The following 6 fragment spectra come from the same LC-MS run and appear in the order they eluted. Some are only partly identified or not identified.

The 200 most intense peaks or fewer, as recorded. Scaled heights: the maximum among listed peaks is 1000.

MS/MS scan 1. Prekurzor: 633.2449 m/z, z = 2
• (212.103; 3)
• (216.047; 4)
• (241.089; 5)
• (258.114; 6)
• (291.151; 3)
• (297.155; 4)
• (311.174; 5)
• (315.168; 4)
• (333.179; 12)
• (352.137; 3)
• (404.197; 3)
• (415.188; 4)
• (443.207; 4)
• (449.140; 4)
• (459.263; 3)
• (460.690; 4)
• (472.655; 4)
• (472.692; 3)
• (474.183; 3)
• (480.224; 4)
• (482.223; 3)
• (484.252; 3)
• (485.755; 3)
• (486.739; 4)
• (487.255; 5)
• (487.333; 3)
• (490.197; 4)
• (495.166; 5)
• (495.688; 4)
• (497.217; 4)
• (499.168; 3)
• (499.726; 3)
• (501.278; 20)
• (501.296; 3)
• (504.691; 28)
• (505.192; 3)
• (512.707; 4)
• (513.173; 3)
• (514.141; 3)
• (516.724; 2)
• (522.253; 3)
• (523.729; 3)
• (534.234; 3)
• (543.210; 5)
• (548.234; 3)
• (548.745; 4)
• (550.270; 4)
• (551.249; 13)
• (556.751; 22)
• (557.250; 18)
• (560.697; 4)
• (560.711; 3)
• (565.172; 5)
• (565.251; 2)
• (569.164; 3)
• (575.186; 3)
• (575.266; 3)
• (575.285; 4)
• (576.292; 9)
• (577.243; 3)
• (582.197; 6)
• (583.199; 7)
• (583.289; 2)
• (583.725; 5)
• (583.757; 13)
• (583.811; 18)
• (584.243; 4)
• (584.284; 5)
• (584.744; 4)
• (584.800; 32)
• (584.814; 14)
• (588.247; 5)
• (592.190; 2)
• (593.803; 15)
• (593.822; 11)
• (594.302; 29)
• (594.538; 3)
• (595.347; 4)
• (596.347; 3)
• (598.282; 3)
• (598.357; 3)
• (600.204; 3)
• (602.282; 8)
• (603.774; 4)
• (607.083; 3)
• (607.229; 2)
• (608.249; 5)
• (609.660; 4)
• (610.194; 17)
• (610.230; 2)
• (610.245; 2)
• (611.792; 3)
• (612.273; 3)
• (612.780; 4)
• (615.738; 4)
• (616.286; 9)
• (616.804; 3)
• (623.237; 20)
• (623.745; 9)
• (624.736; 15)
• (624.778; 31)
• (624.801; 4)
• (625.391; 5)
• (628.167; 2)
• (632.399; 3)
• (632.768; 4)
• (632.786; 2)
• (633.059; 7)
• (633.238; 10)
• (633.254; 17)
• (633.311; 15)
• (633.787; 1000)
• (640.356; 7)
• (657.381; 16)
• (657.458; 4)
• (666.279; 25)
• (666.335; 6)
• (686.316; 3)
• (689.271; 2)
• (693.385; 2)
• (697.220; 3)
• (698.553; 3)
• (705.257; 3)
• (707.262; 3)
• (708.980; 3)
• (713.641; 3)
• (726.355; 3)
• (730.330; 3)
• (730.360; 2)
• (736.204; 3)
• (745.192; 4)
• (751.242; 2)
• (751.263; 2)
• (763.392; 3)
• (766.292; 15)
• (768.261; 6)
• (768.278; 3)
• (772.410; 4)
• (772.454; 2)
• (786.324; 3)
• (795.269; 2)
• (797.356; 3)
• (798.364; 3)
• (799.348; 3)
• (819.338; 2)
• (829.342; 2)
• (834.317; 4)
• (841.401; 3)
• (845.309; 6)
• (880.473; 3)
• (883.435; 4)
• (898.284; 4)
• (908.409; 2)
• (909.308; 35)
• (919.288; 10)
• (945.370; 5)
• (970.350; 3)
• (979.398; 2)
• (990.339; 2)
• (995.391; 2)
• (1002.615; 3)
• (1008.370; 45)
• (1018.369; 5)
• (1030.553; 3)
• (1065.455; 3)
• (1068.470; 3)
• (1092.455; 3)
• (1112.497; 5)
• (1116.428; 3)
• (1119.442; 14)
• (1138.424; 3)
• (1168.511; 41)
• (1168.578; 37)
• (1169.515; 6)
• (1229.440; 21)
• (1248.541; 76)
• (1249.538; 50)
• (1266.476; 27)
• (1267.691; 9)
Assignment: EQVY[Phospho]DAM[Oxidation]GEK
Estimated probability: 99%
Calculated monoisotopic mass: 1264.4683 Da; Share of listed intensity explained: 10%; Bond coverage: 6 of 9; Taxon: Homo sapiens; Neutral mass: 1264.475 Da; Residues the ladder does not order: E1-Q2, A6-M7, E9-K10
Fragment assignments: [(315.168, "y3-H2O+"), (333.179, "y3+"), (472.692, "y8-CH4SO++"), (487.255, "y5-CH4SO+"), (495.688, "y8-H2O++"), (504.691, "y8++"), (505.192, "y8++ 13C"), (551.249, "y5+"), (582.197, "b4-H2O+"), (600.204, "b4+"), (602.282, "y6-CH4SO+"), (624.736, "parent-NH3++"), (633.238, "parent++"), (666.279, "y6+"), (697.220, "b5-H2O+"), (768.261, "b6-H2O+"), (845.309, "y7-CH4SO+"), (909.308, "y7+"), (990.339, "b8+"), (1008.370, "y8+")]

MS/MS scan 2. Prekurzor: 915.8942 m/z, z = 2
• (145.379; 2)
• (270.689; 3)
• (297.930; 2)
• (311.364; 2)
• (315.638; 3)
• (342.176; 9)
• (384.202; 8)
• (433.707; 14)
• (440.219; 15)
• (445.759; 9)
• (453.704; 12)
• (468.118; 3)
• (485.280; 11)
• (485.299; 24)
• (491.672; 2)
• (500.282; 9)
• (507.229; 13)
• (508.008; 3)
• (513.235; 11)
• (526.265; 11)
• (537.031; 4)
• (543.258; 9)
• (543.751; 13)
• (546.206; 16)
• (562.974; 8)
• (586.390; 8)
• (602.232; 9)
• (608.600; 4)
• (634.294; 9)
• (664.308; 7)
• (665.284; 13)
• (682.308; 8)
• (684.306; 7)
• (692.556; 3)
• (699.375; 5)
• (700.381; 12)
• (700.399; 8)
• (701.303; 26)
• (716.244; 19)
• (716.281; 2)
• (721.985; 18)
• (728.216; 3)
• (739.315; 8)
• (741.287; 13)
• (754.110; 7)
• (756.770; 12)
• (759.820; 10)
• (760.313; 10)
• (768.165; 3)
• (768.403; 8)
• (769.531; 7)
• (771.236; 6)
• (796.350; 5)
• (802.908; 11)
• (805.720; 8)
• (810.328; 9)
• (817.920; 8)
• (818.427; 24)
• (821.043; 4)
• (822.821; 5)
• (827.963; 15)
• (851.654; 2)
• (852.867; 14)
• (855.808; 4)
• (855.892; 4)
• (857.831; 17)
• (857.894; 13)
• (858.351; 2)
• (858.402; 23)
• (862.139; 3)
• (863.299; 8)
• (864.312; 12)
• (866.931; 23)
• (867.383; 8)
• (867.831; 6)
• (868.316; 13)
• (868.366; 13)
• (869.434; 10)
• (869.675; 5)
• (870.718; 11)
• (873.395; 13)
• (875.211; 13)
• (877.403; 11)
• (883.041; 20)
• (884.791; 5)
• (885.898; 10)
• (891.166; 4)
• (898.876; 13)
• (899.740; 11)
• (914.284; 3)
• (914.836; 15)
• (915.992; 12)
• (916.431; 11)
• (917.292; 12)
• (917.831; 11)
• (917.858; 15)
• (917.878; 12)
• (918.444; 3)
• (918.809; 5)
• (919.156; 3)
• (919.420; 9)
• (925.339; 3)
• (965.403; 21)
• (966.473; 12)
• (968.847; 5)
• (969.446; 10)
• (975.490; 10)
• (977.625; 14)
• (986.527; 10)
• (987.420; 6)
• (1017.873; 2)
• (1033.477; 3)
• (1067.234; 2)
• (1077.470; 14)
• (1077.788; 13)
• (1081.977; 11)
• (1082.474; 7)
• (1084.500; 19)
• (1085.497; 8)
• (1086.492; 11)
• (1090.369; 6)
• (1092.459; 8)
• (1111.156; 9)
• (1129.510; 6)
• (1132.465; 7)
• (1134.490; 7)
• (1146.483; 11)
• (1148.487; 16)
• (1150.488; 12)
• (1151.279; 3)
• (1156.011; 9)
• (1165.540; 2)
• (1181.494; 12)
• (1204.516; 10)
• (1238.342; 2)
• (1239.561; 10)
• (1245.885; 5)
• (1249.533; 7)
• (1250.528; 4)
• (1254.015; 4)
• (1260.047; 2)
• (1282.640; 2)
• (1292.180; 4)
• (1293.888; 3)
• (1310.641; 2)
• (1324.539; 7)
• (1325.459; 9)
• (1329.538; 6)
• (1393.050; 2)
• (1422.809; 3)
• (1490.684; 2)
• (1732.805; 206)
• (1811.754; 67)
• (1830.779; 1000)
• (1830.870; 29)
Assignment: RVTNDIS[Phospho]PESS[Phospho]PGVGR
Estimated probability: 40%
Also possible: RVTNDIS[Phospho]PES[Phospho]SPGVGR (prob. 10%)
The fragments leave the site open.
Neutral mass: 1829.774 Da
Fragment assignments under the best match: [(485.280, "y5+"), (699.375, "b6+"), (739.315, "y7+"), (768.403, "b7-H3PO4+"), (868.366, "y8+"), (965.403, "y9+"), (1092.459, "b9+"), (1830.779, "parent+")]

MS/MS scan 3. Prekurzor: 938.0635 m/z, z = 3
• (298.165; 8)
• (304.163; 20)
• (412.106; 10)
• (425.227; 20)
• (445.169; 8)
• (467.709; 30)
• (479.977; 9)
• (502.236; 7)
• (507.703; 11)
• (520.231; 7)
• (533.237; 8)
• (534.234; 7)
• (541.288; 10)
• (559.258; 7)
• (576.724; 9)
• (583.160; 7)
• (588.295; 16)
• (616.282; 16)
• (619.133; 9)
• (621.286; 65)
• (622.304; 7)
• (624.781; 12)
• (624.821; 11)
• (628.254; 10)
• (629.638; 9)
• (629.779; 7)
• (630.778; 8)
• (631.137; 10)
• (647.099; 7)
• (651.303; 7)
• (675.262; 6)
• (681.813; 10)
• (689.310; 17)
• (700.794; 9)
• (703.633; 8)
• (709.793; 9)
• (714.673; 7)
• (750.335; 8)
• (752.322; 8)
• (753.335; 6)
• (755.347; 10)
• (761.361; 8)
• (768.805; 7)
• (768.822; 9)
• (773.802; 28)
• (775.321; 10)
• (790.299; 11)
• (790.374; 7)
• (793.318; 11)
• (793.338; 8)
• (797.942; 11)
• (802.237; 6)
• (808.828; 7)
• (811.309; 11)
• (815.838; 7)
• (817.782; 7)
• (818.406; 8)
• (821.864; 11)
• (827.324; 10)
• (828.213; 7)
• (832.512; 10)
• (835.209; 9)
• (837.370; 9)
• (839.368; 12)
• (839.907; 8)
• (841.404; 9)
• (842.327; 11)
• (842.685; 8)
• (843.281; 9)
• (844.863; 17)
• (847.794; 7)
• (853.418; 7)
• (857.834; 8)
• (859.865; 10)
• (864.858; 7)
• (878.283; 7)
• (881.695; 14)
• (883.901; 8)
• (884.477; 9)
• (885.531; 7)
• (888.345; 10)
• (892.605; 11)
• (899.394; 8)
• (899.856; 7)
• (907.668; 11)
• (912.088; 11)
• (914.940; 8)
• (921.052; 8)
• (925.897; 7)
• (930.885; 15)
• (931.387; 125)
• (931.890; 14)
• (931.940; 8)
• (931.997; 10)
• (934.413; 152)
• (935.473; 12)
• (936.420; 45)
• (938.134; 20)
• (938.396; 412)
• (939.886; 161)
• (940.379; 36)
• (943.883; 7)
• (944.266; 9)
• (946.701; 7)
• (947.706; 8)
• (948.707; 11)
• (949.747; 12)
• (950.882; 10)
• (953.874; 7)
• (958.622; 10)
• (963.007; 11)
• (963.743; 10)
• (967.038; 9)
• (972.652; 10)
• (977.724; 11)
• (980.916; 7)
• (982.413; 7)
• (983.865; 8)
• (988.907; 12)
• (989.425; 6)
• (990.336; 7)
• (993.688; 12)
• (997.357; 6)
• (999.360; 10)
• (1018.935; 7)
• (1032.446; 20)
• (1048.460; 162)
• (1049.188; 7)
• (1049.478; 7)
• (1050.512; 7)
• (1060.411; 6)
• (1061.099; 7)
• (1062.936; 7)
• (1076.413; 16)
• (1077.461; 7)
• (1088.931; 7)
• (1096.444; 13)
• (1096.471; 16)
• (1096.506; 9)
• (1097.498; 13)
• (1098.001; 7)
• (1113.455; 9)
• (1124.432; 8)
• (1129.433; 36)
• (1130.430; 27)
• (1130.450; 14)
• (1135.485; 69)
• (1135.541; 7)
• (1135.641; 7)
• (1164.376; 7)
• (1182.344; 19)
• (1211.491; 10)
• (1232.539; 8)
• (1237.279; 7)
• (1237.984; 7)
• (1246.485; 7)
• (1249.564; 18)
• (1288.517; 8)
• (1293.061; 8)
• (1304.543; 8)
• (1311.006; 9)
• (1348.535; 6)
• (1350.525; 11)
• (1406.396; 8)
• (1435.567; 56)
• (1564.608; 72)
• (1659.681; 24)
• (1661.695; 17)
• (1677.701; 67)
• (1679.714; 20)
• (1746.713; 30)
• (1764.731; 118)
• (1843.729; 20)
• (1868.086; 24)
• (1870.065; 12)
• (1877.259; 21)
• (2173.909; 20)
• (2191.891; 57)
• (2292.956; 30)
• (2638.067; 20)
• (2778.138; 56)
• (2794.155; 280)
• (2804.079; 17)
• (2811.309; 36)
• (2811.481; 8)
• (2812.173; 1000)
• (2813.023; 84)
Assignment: RGPNYTSGY[Phospho]GTNSELSNPSETESER
Estimated probability: 85%
Also possible: RGPNY[Phospho]TSGYGTNSELSNPSETESER (prob. 15%)
The fragments leave the site open.
Calculated monoisotopic mass: 2811.1621 Da; Share of listed intensity explained: 52%; Bond coverage: 17 of 24; Taxon: Homo sapiens; Neutral mass: 2811.169 Da; Residues the ladder does not order: R1-N4, T6-Y9, T11-N12
Fragment assignments under the best match: [(304.163, "y2+"), (425.227, "b4+"), (467.709, "y8++"), (520.231, "y4+"), (588.295, "b5+"), (616.282, "y11-NH3++"), (621.286, "y5+"), (624.781, "y11++"), (689.310, "y12++"), (750.335, "y6+"), (773.802, "b14-H2O++"), (837.370, "y7+"), (859.865, "y16-H2O++"), (930.885, "b17-H2O++"), (931.387, "b17-NH3++"), (931.890, "b17-NH3++ 13C"), (934.413, "y8+"), (939.886, "b17++"), (1048.460, "y9+"), (1076.413, "b9+"), (1096.444, "b20++"), (1135.485, "y10+"), (1211.491, "b22++"), (1246.485, "b23-NH3++"), (1311.006, "b24-NH3++"), (1348.535, "b12+"), (1435.567, "b13+"), (1564.608, "b14+"), (1659.681, "b15-H2O+"), (1677.701, "b15+"), (1679.714, "y15+"), (1746.713, "b16-H2O+"), (1764.731, "b16+"), (2173.909, "b20-H2O+"), (2191.891, "b20+"), (2292.956, "b21+"), (2638.067, "b24+"), (2812.173, "parent+")]

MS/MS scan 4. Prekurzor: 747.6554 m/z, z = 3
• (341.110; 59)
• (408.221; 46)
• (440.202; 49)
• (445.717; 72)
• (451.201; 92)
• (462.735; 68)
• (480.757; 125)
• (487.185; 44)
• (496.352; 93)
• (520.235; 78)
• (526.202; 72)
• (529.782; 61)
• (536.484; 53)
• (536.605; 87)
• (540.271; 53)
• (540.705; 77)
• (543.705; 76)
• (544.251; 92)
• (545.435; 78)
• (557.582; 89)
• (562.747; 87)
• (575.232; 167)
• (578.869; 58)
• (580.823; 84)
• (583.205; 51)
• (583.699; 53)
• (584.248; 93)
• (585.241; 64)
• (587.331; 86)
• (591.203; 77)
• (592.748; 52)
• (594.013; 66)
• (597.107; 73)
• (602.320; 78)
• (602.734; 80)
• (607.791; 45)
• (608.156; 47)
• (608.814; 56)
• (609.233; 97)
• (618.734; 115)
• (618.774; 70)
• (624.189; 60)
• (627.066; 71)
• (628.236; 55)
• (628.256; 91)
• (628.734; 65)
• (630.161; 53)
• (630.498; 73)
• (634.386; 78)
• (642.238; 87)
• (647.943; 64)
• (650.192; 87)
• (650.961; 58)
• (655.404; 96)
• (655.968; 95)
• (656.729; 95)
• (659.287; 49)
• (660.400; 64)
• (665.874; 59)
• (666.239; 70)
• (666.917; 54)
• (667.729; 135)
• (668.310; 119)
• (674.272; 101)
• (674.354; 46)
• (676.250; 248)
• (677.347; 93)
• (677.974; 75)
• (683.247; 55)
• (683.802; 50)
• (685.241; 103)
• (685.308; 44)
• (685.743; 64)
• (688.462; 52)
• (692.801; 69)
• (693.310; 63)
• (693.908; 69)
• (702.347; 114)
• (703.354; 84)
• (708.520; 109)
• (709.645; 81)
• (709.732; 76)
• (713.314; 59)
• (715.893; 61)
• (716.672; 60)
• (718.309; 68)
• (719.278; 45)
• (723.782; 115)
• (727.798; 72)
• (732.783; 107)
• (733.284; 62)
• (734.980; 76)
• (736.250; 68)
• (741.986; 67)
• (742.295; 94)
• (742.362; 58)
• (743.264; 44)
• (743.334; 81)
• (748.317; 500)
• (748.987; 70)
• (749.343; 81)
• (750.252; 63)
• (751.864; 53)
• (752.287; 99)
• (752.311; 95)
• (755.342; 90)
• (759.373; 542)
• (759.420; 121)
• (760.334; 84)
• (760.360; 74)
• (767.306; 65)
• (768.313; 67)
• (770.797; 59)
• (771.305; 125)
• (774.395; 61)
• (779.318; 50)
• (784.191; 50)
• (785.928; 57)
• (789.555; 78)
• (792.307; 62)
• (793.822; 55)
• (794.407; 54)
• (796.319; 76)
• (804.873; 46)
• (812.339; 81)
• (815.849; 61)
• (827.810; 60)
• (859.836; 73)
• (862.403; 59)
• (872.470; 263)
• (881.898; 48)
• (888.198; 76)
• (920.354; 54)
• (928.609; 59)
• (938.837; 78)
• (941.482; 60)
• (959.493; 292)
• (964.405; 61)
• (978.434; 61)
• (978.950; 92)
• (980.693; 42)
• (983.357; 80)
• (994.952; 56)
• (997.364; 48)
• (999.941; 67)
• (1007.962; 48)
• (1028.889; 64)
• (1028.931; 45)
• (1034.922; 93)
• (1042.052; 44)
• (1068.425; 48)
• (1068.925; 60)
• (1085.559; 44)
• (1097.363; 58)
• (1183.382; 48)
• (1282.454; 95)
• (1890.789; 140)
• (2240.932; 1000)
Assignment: SSGGSEHS[Phospho]TEGSVSLGDGQLNR
Estimated probability: 30%
Also possible: SSGGSEHST[Phospho]EGSVSLGDGQLNR (prob. 15%); SSGGSEHSTEGS[Phospho]VSLGDGQLNR (prob. 15%); SSGGS[Phospho]EHSTEGSVSLGDGQLNR (prob. 10%)
The fragments leave the site open.
Neutral mass: 2239.944 Da
Fragment assignments under the best match: [(487.185, "b6-H2O+"), (529.782, "y10++"), (587.331, "y5+"), (592.748, "b13-H3PO4++"), (642.238, "b7+"), (676.250, "b14-H2O++"), (685.241, "b14++"), (685.743, "b14++ 13C"), (692.801, "b15-H3PO4++"), (702.347, "y6+"), (703.354, "y6+ 13C"), (732.783, "b15-H2O++"), (733.284, "b15-H2O++ 13C"), (741.986, "parent-NH3+++"), (759.373, "y7+"), (827.810, "b17++"), (872.470, "y8+"), (920.354, "b19++"), (941.482, "y9-H2O+"), (959.493, "y9+"), (1183.382, "b12+"), (1282.454, "b13+"), (2240.932, "parent+")]

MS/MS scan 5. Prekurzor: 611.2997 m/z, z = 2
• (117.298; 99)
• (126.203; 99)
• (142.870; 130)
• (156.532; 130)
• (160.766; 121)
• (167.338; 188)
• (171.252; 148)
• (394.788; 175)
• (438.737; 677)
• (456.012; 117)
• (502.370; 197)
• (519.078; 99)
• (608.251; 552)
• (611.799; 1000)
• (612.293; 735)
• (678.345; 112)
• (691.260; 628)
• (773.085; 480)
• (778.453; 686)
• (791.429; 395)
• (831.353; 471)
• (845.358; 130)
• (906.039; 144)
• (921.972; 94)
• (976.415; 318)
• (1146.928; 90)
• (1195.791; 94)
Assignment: IS[Phospho]YSGQFLVK
Estimated probability: 45%
Also possible: ISY[Phospho]SGQFLVK (prob. 15%)
The fragments leave the site open.
Neutral mass: 1220.585 Da
Fragment assignments under the best match: [(778.453, "y7+"), (976.415, "b8+")]

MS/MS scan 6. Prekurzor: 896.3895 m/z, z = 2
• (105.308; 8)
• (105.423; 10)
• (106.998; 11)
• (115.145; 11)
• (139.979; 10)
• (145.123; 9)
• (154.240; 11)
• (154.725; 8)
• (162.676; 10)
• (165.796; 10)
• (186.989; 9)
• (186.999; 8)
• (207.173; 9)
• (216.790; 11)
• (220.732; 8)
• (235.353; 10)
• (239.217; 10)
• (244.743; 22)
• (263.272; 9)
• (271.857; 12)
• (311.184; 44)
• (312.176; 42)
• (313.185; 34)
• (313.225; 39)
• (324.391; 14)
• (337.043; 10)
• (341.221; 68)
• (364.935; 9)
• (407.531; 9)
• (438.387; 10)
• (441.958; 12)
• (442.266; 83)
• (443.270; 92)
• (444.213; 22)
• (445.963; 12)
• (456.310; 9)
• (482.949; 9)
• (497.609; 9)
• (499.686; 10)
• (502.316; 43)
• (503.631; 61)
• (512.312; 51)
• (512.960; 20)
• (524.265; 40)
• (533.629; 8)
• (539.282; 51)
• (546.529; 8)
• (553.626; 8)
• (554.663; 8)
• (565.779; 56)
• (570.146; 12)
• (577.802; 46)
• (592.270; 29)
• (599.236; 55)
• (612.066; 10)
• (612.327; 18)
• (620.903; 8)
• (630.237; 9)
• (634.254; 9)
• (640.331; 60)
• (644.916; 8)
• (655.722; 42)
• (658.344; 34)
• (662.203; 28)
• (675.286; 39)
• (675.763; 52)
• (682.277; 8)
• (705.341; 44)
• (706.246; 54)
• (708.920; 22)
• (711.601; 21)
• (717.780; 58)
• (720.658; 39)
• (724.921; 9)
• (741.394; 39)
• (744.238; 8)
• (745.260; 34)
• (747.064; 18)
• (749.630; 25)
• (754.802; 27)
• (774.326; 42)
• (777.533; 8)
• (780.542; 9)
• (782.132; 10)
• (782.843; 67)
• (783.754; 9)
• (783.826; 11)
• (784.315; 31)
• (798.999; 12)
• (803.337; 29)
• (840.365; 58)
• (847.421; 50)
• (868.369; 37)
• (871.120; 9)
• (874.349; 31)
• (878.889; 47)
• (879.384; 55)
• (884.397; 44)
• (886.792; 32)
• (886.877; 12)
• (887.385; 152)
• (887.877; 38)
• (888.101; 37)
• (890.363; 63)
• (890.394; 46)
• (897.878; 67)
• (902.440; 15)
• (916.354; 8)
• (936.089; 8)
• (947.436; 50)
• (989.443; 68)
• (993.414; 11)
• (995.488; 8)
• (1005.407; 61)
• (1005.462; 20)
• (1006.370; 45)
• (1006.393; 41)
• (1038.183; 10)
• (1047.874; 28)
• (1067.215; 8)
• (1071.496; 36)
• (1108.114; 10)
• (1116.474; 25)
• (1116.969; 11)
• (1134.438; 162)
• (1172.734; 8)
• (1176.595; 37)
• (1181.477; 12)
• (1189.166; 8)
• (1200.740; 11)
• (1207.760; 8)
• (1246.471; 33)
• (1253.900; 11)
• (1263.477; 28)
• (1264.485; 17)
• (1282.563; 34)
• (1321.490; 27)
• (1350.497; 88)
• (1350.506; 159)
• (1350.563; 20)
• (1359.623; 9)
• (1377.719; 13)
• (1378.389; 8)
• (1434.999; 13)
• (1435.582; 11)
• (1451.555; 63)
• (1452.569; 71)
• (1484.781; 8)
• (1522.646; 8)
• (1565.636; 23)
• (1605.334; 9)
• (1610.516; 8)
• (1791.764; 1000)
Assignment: GGLLTSEEDSGFSTS[Phospho]PK
Estimated probability: 85%
Also possible: GGLLTSEEDSGFS[Phospho]TSPK (prob. 5%); GGLLTSEEDSGFST[Phospho]SPK (prob. 5%)
The fragments leave the site open.
Calculated monoisotopic mass: 1790.7612 Da; Share of listed intensity explained: 46%; Bond coverage: 8 of 16; Taxon: Homo sapiens; Neutral mass: 1790.764 Da; Residues the ladder does not order: G1-L4, G11-F12, S13-K17
Fragment assignments under the best match: [(313.185, "y3-H3PO4+"), (313.225, "a4+"), (341.221, "b4+"), (442.266, "b5+"), (599.236, "y5+"), (640.331, "b7-H2O+"), (658.344, "b7+"), (675.763, "y12++"), (717.780, "y13-NH3++"), (774.326, "y14-NH3++"), (803.337, "y7+"), (884.397, "b9-H2O+"), (887.385, "parent-H2O++"), (890.363, "y8+"), (989.443, "b10+"), (1005.407, "y9+"), (1134.438, "y10+"), (1246.471, "y11-NH3+"), (1263.477, "y11+"), (1264.485, "y11+ 13C"), (1350.506, "y12+"), (1451.555, "y13+"), (1452.569, "y13+ 13C"), (1791.764, "parent+")]

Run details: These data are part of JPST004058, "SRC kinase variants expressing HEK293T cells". The sample was prepared from Homo sapiens. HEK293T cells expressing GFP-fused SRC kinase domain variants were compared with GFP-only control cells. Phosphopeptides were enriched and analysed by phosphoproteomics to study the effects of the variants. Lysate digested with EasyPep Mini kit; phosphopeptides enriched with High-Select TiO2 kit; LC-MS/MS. The sample: strain: HEK293T; material: cell lysate; extract: TiO2 phosphopeptide enrichment. Enzyme: trypsin.